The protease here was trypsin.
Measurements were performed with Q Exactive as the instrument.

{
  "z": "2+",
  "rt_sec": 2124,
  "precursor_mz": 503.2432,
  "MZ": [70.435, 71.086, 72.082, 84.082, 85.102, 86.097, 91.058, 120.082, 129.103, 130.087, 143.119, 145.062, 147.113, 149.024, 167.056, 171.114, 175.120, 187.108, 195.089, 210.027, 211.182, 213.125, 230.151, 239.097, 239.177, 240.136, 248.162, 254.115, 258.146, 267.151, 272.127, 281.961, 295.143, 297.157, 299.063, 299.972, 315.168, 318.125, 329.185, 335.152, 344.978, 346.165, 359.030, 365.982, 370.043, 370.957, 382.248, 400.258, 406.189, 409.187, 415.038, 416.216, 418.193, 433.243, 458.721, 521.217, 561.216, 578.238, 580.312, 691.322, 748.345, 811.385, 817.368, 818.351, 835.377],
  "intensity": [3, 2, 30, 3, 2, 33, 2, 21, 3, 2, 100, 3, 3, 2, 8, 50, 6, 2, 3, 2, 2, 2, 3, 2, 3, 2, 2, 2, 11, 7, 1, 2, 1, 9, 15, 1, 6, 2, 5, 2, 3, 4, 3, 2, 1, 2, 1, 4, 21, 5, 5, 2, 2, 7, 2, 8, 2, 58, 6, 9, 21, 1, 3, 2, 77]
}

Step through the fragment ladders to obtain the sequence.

Precursor m/z 503.2432, charge 2+, neutral mass 1004.472 Da.

Series: y; read from: C-terminus; start: water plus a proton (19.018):
y1 175.120: +156.102 = R
y2 335.152: +160.032 = C(+57.02)
y3 406.189: +71.037 = A
y4 521.217: +115.028 = D
y5 578.238: +57.021 = G
y6 691.322: +113.084 = L/I
y7 748.345: +57.023 = G
y8 835.377: +87.032 = S
From the final y ion to the full peptide (MH+): 170.10 = a mass that would fit A + V, or G + L/I

Stepping through the b ions from the N-terminus, beginning from a proton (1.007):
b2 171.114: +170.107 = a mass that would fit A + V, or G + L/I
b3 258.146: +87.032 = S
b4 315.168: +57.022 = G

Result: [170.107]SGLGDAC(cam)R, incomplete where a mass is shown. L stands for leucine or isoleucine, which have the same mass.

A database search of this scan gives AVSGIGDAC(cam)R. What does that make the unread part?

AV accounts for the 170.107 gap (calc. 170.106).
Its calculated mass is 1004.471 Da, and the precursor gives 1004.472.

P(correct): 99%
Explained peaks:
immonium V 72.082
immonium L/I 86.097
a2 143.119
internal SG 145.062
b2 171.114
y1 175.120
internal VS 187.108
a3 230.151
b3-H2O 240.136
b3 258.146
b4-H2O 297.157
b4 315.168
y2-NH3 318.125
y2 335.152
y6 2+ 346.165
y3 406.189
y8-H2O 2+ 409.187
y8 2+ 418.193
y9-H2O 2+ 458.721
y4 521.217
y5-NH3 561.216
y5 578.238
y6 691.322
y7 748.345
y8-H2O 817.368
y8-NH3 818.351
y8 835.377